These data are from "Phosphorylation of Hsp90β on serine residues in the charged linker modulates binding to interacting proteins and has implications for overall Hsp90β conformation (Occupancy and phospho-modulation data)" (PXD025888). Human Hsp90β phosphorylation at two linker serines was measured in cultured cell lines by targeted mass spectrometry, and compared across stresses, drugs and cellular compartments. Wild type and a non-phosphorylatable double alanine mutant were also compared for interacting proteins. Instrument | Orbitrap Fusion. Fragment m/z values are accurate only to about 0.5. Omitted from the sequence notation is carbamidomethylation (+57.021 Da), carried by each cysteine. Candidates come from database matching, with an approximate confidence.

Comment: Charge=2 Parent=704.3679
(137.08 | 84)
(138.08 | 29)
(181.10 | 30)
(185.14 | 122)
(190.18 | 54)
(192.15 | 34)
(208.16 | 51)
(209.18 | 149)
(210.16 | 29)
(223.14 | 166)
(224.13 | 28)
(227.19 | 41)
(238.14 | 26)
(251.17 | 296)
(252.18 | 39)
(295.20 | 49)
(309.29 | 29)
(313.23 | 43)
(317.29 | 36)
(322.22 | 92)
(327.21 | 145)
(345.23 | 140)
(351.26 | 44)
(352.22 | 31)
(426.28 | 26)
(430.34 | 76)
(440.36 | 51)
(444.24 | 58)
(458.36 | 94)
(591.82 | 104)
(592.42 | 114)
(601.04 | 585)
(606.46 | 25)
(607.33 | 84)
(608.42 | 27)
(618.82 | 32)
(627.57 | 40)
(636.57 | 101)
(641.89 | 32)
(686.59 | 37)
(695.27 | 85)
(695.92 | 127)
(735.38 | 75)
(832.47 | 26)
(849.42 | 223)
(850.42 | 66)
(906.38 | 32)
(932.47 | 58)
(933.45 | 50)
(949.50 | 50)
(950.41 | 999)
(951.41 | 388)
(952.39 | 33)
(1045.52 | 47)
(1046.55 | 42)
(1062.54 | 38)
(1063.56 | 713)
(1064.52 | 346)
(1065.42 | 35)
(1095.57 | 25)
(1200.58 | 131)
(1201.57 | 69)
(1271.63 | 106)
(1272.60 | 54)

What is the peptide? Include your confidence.
K(+8.01)AHLTNQYMQR(+10.01)
Reliability: 0.99

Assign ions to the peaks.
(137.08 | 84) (unknown)
(138.08 | 29) (unknown)
(181.10 | 30) (unknown)
(185.14 | 122) (y_1)
(190.18 | 54) (b_2-H2O)
(192.15 | 34) (unknown)
(208.16 | 51) (b_2)
(209.18 | 149) (unknown)
(210.16 | 29) (unknown)
(223.14 | 166) (unknown)
(224.13 | 28) (unknown)
(227.19 | 41) (unknown)
(238.14 | 26) (unknown)
(251.17 | 296) (unknown)
(252.18 | 39) (unknown)
(295.20 | 49) (y_2-H2O)
(309.29 | 29) (unknown)
(313.23 | 43) (y_2)
(317.29 | 36) (a_3)
(322.22 | 92) (unknown)
(327.21 | 145) (b_3-H2O)
(345.23 | 140) (b_3)
(351.26 | 44) (unknown)
(352.22 | 31) (unknown)
(426.28 | 26) (y_3-H2O)
(430.34 | 76) (a_4)
(440.36 | 51) (b_4-H2O)
(444.24 | 58) (y_3)
(458.36 | 94) (b_4)
(591.82 | 104) (y_9-H2O++)
(592.42 | 114) (unknown)
(601.04 | 585) (y_9++)
(606.46 | 25) (unknown)
(607.33 | 84) (y_4)
(608.42 | 27) (y_4 isotope)
(618.82 | 32) (unknown)
(627.57 | 40) (unknown)
(636.57 | 101) (y_10++)
(641.89 | 32) (unknown)
(686.59 | 37) (unknown)
(695.27 | 85) (prec-H2O++)
(695.92 | 127) (unknown)
(735.38 | 75) (y_5)
(832.47 | 26) (y_6-NH3)
(849.42 | 223) (y_6)
(850.42 | 66) (y_6 isotope)
(906.38 | 32) (unknown)
(932.47 | 58) (y_7-H2O)
(933.45 | 50) (unknown)
(949.50 | 50) (unknown)
(950.41 | 999) (y_7)
(951.41 | 388) (y_7 isotope)
(952.39 | 33) (unknown)
(1045.52 | 47) (y_8-H2O)
(1046.55 | 42) (unknown)
(1062.54 | 38) (unknown)
(1063.56 | 713) (y_8)
(1064.52 | 346) (y_8 isotope)
(1065.42 | 35) (unknown)
(1095.57 | 25) (b_9)
(1200.58 | 131) (y_9)
(1201.57 | 69) (y_9 isotope)
(1271.63 | 106) (y_10)
(1272.60 | 54) (y_10 isotope)

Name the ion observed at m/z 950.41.
At m/z 950.41 the ion is y_7, which denotes the last 7 residues (TNQYMQR), charge 1+.

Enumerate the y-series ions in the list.
y1, y2, y3, y4, y5, y6, y7, y8, y9 and y10.

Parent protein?
Polyadenylate-binding protein 4 (PABPC4, Q13310), residues 375 to 385.

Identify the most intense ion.
Ion y_7 is the peak at m/z 950.41: the last 7 residues (TNQYMQR), charge 1+.